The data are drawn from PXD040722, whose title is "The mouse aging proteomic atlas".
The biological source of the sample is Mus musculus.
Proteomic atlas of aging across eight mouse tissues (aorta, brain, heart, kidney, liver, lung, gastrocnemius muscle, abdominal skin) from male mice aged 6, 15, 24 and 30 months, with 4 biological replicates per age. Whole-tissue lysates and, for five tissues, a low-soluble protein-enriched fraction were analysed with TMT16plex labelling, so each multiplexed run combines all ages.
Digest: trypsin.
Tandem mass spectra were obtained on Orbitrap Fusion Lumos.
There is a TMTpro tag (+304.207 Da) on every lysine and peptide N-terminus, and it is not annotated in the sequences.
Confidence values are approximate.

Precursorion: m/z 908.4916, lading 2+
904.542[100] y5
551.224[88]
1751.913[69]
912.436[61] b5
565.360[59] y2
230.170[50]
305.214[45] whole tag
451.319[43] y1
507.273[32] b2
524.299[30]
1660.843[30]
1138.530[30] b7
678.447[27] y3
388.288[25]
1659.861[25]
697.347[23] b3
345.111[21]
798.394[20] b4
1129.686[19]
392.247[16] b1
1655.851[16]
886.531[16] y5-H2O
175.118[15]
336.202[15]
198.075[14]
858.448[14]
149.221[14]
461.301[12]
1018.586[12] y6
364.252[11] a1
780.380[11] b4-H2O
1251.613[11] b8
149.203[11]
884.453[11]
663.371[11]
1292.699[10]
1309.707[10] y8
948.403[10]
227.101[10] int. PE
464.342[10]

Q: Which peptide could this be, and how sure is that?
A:
* SDW[+3.9949]TNPEINK, 0.90